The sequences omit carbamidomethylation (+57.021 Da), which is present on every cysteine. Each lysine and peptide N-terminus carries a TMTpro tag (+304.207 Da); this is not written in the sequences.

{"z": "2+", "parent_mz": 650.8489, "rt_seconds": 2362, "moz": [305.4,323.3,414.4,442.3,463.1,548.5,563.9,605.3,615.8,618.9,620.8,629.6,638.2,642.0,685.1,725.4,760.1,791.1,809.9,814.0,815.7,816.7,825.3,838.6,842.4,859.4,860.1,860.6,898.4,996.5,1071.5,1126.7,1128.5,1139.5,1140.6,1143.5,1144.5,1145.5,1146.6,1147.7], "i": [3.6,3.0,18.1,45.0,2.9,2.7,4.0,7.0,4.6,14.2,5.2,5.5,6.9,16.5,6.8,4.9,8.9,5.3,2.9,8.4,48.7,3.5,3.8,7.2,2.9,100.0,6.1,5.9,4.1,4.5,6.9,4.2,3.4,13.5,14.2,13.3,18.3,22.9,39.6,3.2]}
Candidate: HPWICQR (90%)
Precursor error: +0.1 ppm | Explained intensity: 40% | Bonds covered: 4 of 6 | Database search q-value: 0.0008 | Taxon: Mus musculus | Observed mass: 1299.683 Da | Order not fixed by the main ion series: P2-W3, C5-Q6
Ion assignments:
- 414.4: a1+
- 442.3: b1+
- 463.1: y3+
- 642.0: p-H2O++
- 725.4: b3+
- 838.6: b4+
- 842.4: y6-NH3+
- 859.4: y6+
- 1126.7: b6+

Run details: The sample derives from Mus musculus. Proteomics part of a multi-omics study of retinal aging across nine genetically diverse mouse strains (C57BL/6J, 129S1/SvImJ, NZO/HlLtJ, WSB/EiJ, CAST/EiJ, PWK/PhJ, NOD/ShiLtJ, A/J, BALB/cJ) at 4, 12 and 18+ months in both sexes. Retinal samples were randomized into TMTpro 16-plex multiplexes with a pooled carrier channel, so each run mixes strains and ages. Sample conditions: material: retina; mixed conditions: nine mouse strains at 4, 12 and 18 months, both sexes, plus pooled carrier channel. Protease for the digest: trypsin. Instrument: Orbitrap Eclipse (fragmentation by CID). MS2 resolution: low (0.5 m/z tolerance).